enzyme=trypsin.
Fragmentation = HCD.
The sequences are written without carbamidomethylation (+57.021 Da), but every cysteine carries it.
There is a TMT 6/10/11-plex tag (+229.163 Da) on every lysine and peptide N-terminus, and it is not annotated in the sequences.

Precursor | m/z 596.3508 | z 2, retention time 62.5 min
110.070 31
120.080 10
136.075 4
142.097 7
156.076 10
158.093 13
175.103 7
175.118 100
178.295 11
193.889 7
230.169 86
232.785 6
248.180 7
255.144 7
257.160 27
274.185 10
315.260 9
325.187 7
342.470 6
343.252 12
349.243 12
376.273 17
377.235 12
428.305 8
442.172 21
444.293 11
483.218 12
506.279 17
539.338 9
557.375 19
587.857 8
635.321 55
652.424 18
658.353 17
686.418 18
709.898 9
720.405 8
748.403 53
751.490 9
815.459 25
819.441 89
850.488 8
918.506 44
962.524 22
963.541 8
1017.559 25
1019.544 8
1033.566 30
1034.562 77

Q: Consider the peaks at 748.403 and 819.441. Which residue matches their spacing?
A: It works out to 71.038, which fits alanine (A) (residue mass 71.037).

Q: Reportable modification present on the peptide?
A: None.

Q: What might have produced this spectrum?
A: FEEIAVVR
Confidence: 0.99
Competing matches: none

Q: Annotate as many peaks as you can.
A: 175.12 [y1] | 274.19 [y2] | 444.29 [y4] | 557.38 [y5] | 686.42 [y6] | 815.46 [y7] | 377.24 [b1] | 506.28 [b2] | 635.32 [b3] | 748.40 [b4] | 819.44 [b5] | 918.51 [b6] | 158.09 [y1-NH3] | 257.16 [y2-NH3] | 349.24 [a1] | 720.41 [a4] | 120.08 [F immonium] | 230.17 [tag ion]

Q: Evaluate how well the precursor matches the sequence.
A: The calculated m/z equals 596.3504; accordingly, the error equals +0.7 ppm.

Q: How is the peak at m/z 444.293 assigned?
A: Ion: y4. m/z: 444.293. Corresponds to the last 4 residues (AVVR), charge 1+.